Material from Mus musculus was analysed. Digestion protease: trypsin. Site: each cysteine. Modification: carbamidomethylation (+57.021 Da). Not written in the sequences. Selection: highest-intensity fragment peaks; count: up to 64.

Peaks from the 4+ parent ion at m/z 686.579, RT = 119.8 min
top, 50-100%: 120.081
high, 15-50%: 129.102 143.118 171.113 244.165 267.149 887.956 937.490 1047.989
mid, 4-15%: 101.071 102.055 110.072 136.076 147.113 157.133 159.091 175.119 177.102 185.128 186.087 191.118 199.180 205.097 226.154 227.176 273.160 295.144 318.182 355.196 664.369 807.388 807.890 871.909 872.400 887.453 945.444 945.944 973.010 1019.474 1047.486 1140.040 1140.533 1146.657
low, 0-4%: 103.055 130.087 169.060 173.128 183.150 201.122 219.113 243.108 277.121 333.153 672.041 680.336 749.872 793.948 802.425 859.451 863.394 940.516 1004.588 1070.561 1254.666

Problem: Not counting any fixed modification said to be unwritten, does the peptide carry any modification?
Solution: No modification to report.

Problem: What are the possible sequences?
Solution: VAFFGQGFFEDEDGKEYIYKEPK - firm

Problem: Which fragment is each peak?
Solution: 120.081 = immonium F, 244.165 = y(2), 129.102 = y(1)-H2O, 143.118 = a(2), 267.149 = int. FF-CO, 171.113 = b(2), 1047.989 = y(17)(2+)+i, 945.944 = y(15)(2+)+i, 136.076 = immonium Y, 1047.486 = y(17)(2+), 945.444 = y(15)(2+), 1140.533 = y(19)(2+)+i, 147.113 = y(1), 807.890 = y(13)(2+)+i, 355.196 = y(3)-H2O, 664.369 = y(5), 318.182 = b(3), 186.087 = int. GQ, 101.071 = immonium Q, 807.388 = y(13)(2+), 191.118 = int. AF-CO, 226.154 = y(2)-H2O, 295.144 = int. FF, 871.909 = y(14)(2+), 177.102 = int. FG-CO, 1140.040 = y(19)(2+), 205.097 = int. FG, 102.055 = immonium E, 333.153 = int. FGQ, 219.113 = int. AF, 277.121 = int. FE, 940.516 = y(7), 749.872 = y(12)(2+), 130.087 = y(1)-NH3, 243.108 = int. GQG, 863.394 = y(14)-NH3(2+), 1254.666 = y(10)

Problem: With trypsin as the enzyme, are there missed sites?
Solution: 2 in total, after K15 and K20.

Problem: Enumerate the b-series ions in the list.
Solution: b2 and b3.